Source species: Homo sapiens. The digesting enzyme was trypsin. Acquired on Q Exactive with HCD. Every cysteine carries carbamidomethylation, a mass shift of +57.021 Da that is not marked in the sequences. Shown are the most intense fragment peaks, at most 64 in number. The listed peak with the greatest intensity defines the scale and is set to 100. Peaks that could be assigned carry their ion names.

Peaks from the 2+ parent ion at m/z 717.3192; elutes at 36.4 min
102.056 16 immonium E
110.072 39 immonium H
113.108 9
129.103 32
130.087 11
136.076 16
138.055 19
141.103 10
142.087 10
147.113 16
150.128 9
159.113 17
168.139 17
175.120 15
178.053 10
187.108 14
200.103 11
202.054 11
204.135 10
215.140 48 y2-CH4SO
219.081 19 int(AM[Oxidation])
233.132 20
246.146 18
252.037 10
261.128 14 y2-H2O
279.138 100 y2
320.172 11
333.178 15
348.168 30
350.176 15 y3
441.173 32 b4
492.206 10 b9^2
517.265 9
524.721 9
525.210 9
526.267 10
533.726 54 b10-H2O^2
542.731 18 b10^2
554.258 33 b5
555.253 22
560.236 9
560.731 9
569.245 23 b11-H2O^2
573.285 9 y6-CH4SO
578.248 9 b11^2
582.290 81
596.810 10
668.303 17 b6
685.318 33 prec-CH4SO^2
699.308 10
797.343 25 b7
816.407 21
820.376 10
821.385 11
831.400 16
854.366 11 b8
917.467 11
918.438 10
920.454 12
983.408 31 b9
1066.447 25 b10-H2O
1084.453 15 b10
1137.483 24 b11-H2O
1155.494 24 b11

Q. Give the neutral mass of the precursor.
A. From (m/z − 1.00728) × 2 we get 1432.624 Da.

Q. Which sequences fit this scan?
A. SSEHINEGETAM[Oxidation]L
ID confidence: almost certain

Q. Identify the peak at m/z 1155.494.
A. The signal at m/z 1155.494 is annotated b11: the first 11 residues (SSEHINEGETA), charge 1+.

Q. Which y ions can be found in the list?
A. y2 and y3.